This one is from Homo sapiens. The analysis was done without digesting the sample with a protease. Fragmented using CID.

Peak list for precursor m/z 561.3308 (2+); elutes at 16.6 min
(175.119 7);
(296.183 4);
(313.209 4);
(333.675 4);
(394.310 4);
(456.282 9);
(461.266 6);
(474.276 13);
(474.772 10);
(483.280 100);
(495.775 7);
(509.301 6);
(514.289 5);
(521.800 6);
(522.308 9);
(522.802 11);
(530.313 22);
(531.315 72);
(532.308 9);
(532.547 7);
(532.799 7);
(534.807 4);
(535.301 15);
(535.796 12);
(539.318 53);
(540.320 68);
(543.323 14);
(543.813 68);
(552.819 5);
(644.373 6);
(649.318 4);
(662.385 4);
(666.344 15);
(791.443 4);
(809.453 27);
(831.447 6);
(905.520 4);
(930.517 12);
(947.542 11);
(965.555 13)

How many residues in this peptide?
The peptide has 9 residues.

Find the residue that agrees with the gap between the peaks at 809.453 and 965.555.
Between the peaks lies a gap of 156.102, matching arginine (R), for which the residue mass is 156.101.

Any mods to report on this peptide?
None.

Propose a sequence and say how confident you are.
RRFTTSVVR
Assignment confidence: almost certain

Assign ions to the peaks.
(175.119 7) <y(1)>;
(296.183 4) <b(2)-NH3>;
(313.209 4) <b(2)>;
(333.675 4) <n/a>;
(394.310 4) <n/a>;
(456.282 9) <n/a>;
(461.266 6) <n/a>;
(474.276 13) <b(8)^2>;
(474.772 10) <y(8)-NH3^2>;
(483.280 100) <y(8)^2>;
(495.775 7) <n/a>;
(509.301 6) <n/a>;
(514.289 5) <n/a>;
(521.800 6) <n/a>;
(522.308 9) <n/a>;
(522.802 11) <n/a>;
(530.313 22) <n/a>;
(531.315 72) <n/a>;
(532.308 9) <n/a>;
(532.547 7) <n/a>;
(532.799 7) <n/a>;
(534.807 4) <n/a>;
(535.301 15) <n/a>;
(535.796 12) <n/a>;
(539.318 53) <n/a>;
(540.320 68) <n/a>;
(543.323 14) <n/a>;
(543.813 68) <n/a>;
(552.819 5) <p-NH3^2>;
(644.373 6) <n/a>;
(649.318 4) <n/a>;
(662.385 4) <n/a>;
(666.344 15) <n/a>;
(791.443 4) <y(7)-H2O>;
(809.453 27) <y(7)>;
(831.447 6) <b(7)-NH3>;
(905.520 4) <n/a>;
(930.517 12) <b(8)-NH3>;
(947.542 11) <b(8)>;
(965.555 13) <y(8)>